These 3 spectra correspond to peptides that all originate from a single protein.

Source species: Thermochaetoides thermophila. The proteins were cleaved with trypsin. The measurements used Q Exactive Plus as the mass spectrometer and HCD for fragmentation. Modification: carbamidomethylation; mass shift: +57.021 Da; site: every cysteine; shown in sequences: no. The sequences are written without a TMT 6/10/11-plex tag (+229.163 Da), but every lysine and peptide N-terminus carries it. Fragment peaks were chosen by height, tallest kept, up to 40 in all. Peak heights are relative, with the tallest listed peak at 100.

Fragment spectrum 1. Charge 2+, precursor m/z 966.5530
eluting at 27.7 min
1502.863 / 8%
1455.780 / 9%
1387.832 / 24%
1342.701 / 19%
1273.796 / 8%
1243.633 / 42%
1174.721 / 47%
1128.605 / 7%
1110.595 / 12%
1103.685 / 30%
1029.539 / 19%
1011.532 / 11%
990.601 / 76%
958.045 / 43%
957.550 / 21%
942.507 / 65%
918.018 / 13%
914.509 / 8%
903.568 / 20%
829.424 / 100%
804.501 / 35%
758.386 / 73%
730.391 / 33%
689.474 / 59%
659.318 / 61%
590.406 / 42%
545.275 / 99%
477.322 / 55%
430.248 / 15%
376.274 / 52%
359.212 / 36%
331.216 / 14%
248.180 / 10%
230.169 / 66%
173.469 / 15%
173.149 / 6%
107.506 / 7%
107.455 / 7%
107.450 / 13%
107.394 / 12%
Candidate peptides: {"EADNVAISVDVLTK": "99%"}
Annotation: 376.274 (y1 +K); 477.322 (y2 +T); 590.406 (y3 +L); 689.474 (y4 +V); 804.501 (y5 +D); 903.568 (y6 +V); 990.601 (y7 +S); 1103.685 (y8 +I); 1174.721 (y9 +A); 1273.796 (y10 +V); 1387.832 (y11 +N); 1502.863 (y12 +D); 359.212 (b1 +E); 430.248 (b2 +A); 545.275 (b3 +D); 659.318 (b4 +N); 758.386 (b5 +V); 829.424 (b6 +A); 942.507 (b7 +I); 1029.539 (b8 +S); 1128.605 (b9 +V); 1243.633 (b10 +D); 1342.701 (b11 +V); 1455.780 (b12 +L); 1011.532 (b8-H2O); 1110.595 (b9-H2O); 331.216 (a1); 730.391 (a5); 914.509 (a7); 957.550 (p-H2O^2); 958.045 (p-NH3^2); 230.169 (cleaved tag)

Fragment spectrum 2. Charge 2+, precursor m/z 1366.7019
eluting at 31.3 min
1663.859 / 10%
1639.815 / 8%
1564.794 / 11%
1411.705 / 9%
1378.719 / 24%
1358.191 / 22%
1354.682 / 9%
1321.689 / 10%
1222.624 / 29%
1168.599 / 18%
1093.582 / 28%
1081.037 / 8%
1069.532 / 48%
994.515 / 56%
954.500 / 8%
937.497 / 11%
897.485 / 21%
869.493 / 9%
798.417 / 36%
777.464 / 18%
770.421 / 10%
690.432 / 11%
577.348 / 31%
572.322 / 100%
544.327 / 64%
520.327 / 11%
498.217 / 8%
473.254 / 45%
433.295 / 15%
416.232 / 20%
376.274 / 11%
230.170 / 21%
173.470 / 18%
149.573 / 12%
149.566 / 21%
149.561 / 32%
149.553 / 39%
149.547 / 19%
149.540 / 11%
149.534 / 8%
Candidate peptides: {"GEGVPEVGDVWGVEVGCSLGSGK": "99%"}
Annotation: 376.274 (y1 +K); 433.295 (y2 +G); 520.327 (y3 +S); 577.348 (y4 +G); 690.432 (y5 +L); 777.464 (y6 +S); 937.497 (y7 +C); 994.515 (y8 +G); 1093.582 (y9 +V); 1222.624 (y10 +E); 1321.689 (y11 +V); 1378.719 (y12 +G); 1564.794 (y13 +W); 1663.859 (y14 +V); 1081.037 (y19^2); 416.232 (b2 +GE); 473.254 (b3 +G); 572.322 (b4 +V); 798.417 (b6 +PE); 897.485 (b7 +V); 954.500 (b8 +G); 1069.532 (b9 +D); 1168.599 (b10 +V); 1354.682 (b11 +W); 1411.705 (b12 +G); 1639.815 (b14 +VE); 544.327 (a4); 770.421 (a6); 869.493 (a7); 1358.191 (p-NH3^2); 498.217 (int PEVGD); 230.170 (cleaved tag)

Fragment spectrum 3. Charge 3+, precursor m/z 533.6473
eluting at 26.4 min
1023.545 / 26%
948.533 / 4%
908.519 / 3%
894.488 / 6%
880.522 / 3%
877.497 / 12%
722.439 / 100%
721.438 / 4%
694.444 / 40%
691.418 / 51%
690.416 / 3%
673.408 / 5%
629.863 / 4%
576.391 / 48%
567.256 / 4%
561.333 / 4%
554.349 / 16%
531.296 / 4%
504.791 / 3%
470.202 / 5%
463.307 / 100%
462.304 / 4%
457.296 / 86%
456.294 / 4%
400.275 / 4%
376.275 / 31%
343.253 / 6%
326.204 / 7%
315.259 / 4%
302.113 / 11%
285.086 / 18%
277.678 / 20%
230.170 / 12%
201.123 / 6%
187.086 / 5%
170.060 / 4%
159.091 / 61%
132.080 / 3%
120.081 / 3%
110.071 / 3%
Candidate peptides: {"IGGPPAWDLSK": "99%"}
Annotation: 376.275 (y1 +K); 463.307 (y2 +S); 576.391 (y3 +L); 691.418 (y4 +D); 877.497 (y5 +W); 948.533 (y6 +A); 343.253 (b1 +I); 400.275 (b2 +G); 457.296 (b3 +G); 554.349 (b4 +P); 722.439 (b6 +PA); 908.519 (b7 +W); 1023.545 (b8 +D); 673.408 (y4-H2O); 315.259 (a1); 694.444 (a6); 880.522 (a7); 201.123 (int LS); 302.113 (int WD); 470.202 (int PAWD); 567.256 (int PPAWD); 159.091 (immonium W); 230.170 (cleaved tag)

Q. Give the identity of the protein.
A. Putative curved DNA-binding protein (CTHT_0023380, G0S4S7, Chaetomium thermophilum).

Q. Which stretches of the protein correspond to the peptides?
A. EADNVAISVDVLTK (7-20), GEGVPEVGDVWGVEVGCSLGSGK (233-255), IGGPPAWDLSK (351-361).

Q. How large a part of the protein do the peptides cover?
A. 48/415 residues (12%).